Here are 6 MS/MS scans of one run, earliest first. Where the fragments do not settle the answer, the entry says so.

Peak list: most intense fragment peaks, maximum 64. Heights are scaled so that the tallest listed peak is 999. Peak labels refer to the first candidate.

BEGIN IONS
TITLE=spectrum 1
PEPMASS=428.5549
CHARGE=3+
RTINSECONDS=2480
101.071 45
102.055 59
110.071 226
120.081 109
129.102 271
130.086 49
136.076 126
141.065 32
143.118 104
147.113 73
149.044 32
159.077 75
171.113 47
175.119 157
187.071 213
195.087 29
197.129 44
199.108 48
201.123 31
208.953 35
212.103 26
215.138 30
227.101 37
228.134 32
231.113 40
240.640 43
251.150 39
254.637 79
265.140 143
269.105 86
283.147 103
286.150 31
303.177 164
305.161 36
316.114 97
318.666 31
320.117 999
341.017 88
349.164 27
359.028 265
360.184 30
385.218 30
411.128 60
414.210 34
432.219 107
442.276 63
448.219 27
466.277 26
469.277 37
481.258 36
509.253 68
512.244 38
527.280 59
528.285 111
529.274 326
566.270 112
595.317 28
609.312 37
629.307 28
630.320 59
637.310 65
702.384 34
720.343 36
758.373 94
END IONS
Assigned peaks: y1 +R = 175.119 | y2 +Q = 303.177 | y3 +E = 432.219 | y4 +P = 529.274 | y4++ = 265.140 | y5 +T = 630.320 | y7 +GA = 758.373 | y8++ +H = 448.219 | y2-NH3 = 286.150 | y3-H2O = 414.210 | y4-NH3 = 512.244 | b4-NH3 = 509.253 | b4-H2O++ = 254.637 | b5-NH3 = 566.270 | b5-H2O++ = 283.147 | b6-NH3 = 637.310 | b6-H2O++ = 318.666 | a1 = 101.071 | immonium E = 102.055 | immonium H = 110.071 | immonium F = 120.081
Shortlist:
* QFLHGATPEQR, probability 0.99

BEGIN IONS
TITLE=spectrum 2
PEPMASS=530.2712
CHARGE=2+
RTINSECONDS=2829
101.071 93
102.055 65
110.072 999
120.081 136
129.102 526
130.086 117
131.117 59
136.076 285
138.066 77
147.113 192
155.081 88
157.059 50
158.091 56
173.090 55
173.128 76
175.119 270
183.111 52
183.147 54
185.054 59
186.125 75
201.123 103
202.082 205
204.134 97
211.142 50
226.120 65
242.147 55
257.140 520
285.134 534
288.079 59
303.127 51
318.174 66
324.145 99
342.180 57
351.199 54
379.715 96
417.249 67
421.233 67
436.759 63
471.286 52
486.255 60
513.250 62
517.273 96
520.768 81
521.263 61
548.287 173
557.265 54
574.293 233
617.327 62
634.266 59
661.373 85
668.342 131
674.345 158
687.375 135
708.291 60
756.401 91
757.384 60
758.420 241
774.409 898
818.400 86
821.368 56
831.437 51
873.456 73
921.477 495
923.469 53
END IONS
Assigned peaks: y1 +R = 175.119 | y5 = 517.273 | y6 +G = 574.293 | y7 +L = 687.375 | y8 +S = 774.409 | y9 +F = 921.477 | b2 +HF = 285.134 | y1-NH3 = 158.091 | y6-NH3 = 557.265 | y8-H2O = 756.401 | y8-NH3 = 757.384 | a2 = 257.140 | precursor-H2O++ = 520.768 | precursor-NH3++ = 521.263 | internal-GP = 155.081 | internal-SL-CO = 173.128 | internal-SL-H2O = 183.111 | internal-SL = 201.123 | internal-GPA = 226.120 | immonium H = 110.072 | immonium F = 120.081
Shortlist:
* HFSLGPASSR picked at isotope +1, probability 0.99

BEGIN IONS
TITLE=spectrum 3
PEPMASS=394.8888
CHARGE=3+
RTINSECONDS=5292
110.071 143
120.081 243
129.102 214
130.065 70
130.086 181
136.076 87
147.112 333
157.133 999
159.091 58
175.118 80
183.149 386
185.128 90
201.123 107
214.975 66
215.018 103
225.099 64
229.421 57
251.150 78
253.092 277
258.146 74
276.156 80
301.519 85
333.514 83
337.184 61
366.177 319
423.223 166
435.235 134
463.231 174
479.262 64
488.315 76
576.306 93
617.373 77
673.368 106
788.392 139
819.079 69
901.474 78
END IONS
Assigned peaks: nothing assigned
Shortlist: unknown

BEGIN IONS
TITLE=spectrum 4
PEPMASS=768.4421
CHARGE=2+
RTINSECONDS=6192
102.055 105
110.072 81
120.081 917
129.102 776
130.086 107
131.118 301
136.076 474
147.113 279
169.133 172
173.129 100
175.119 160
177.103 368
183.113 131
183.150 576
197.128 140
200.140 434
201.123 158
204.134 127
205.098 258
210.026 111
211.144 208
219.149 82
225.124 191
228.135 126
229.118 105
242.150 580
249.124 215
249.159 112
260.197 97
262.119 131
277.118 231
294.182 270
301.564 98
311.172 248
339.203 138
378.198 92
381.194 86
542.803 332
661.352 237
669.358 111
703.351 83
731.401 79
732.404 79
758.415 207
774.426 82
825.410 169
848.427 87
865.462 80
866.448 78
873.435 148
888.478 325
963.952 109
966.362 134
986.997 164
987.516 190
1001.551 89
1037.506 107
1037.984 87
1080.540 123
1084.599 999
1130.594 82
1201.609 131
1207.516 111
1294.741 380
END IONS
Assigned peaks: y1 +K = 147.113 | y2 +L = 260.197 | y6 = 661.352 | y8 +NL = 888.478 | y10 +PV = 1084.599 | y10++ = 542.803 | y12 +PI = 1294.741 | b2 +LQ = 242.150 | b3 +P = 339.203 | y1-H2O = 129.102 | y1-NH3 = 130.086 | b2-NH3 = 225.124 | internal-PVN = 311.172
Shortlist:
* LQPIPVNLSAQN[+0.9840]LK, probability 0.65
* LQPIPVNLSAQ[+0.9840]NLK, probability 0.35

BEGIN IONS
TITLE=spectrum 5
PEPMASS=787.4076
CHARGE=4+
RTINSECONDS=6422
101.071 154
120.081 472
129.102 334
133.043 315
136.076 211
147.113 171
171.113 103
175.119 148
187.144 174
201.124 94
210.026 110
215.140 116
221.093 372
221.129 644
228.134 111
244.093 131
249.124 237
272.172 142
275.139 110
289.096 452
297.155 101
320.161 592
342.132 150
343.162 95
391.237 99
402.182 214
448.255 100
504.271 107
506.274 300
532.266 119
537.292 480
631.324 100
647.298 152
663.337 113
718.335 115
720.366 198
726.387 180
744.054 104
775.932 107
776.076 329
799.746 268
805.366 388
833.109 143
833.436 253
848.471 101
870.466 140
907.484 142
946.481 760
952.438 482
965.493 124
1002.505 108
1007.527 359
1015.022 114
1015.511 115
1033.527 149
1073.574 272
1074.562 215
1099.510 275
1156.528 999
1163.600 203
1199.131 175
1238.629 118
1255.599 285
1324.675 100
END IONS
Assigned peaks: y1 +K = 147.113 | y6 = 720.366 | y7 +K = 848.471 | y9 +PQ = 1073.574 | y9++ = 537.292 | y17++ = 965.493 | y18++ +V = 1015.022 | y21++ +PTV = 1163.600 | y21+++ = 776.076 | y22++ +A = 1199.131 | y22+++ = 799.746 | y24+++ +LV = 870.466 | y27+++ +FC[+57.0215]Q = 1015.511 | b2 +TF = 249.124 | b23+++ = 833.109 | y1-H2O = 129.102 | y5-H2O = 631.324 | a2 = 221.129 | internal-GAD = 244.093 | internal-C[+57.0215]QL = 402.182 | immonium Q = 101.071 | immonium F = 120.081 | immonium C(cam) = 133.043 | b23+++ 13C = 833.436
Shortlist:
* TFC[+57.0215]QLVAPTVVKEVEQGADPQKAC[+57.0215]TQLK picked at isotope +1, probability 0.90

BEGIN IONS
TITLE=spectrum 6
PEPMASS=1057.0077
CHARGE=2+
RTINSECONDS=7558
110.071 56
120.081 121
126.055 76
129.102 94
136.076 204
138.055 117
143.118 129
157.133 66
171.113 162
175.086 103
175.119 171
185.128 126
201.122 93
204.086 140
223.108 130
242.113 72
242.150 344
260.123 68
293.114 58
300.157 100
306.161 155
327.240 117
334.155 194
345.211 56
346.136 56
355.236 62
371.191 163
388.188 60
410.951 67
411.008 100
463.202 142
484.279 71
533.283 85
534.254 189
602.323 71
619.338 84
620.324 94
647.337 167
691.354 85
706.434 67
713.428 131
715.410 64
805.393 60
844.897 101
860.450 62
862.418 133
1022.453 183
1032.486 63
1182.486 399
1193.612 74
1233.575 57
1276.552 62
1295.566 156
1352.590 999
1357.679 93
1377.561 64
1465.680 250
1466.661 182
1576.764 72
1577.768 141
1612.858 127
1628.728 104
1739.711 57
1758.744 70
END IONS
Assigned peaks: y1 +R = 175.119 | y2 +M = 306.161 | y4 +NL = 533.283 | y5 +S = 620.324 | y6 +A = 691.354 | y7 +N = 805.393 | y8 +G = 862.418 | y9 +C[+57.0215] = 1022.453 | y10 +C[+57.0215] = 1182.486 | y11 +L = 1295.566 | y12 +G = 1352.590 | y13 +I = 1465.680 | y14 +Y = 1628.728 | b2 +AI = 185.128 | b3 +G = 242.150 | b4 +I = 355.236 | b5 +E = 484.279 | b6 +Y = 647.337 | a2 = 157.133 | a4 = 327.240 | internal-IG-CO = 143.118 | internal-IG = 171.113 | internal-EY = 293.114 | internal-GIE = 300.157 | immonium Y = 136.076
Shortlist:
* AIGIEYIGLC[+57.0215]C[+57.0215]GNASNLMR picked at isotope +1, probability 0.99

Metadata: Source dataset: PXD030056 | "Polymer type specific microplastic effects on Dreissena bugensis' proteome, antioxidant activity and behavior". The sample is from Dreissena rostriformis bugensis. Conditions of this sample: material: digestive gland. Protein cleavage by trypsin. The peptides were measured on Q Exactive HF-X.